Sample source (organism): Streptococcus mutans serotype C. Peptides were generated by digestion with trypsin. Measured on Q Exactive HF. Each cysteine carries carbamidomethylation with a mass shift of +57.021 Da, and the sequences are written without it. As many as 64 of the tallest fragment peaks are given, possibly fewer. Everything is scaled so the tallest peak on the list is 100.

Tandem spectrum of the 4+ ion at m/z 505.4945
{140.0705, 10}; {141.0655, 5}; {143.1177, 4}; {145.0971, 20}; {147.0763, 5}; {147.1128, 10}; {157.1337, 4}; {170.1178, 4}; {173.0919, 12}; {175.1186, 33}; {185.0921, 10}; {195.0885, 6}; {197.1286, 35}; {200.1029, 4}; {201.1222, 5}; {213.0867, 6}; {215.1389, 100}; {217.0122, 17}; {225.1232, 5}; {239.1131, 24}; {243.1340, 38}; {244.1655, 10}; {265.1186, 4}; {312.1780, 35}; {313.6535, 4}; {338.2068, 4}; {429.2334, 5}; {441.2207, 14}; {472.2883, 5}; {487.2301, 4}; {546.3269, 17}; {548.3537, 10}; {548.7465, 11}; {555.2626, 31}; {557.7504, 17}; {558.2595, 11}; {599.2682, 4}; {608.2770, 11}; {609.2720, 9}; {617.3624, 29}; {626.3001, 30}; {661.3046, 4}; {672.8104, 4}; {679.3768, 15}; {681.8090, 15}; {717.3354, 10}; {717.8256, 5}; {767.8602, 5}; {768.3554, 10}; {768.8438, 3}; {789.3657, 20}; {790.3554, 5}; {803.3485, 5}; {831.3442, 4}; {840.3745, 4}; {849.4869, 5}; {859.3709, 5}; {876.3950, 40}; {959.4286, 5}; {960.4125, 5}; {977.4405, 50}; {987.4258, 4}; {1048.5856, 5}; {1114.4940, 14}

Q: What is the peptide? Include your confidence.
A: ELLETAFTHTSYANEHR (0.99)

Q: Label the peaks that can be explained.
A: 145.10: internal TA-CO | 173.09: internal TA | 175.12: y1+ | 215.14: a2+ | 225.12: b2-H2O+ | 239.11: internal TH | 243.13: b2+ | 312.18: y2+ | 313.65: y5++ | 338.21: b3-H2O+ | 441.22: y3+ | 487.23: internal FTHT | 548.75: y9-H2O++ | 555.26: y4+ | 557.75: y9++ | 599.27: y10-H2O++ | 608.28: y10++ | 609.27: y5-NH3+ | 626.30: y5+ | 672.81: y11-H2O++ | 681.81: y11++ | 717.34: y12++ | 767.86: y13++ | 768.36: y13++ isotope | 789.37: y6+ | 859.37: y7-NH3+ | 876.40: y7+ | 959.43: y8-H2O+ | 960.41: y8-NH3+ | 977.44: y8+ | 1114.49: y9+

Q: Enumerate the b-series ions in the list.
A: b2.

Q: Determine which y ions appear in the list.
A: y1, y2, y3, y4, y5, y6, y7, y8, y9, y10, y11, y12 and y13.

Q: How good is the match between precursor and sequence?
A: That is an error of -0.2 ppm, since the calculated m/z is 505.4946.

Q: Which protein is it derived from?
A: Ribonuclease 3 (rnc, Q8DT66), residues 20 to 36.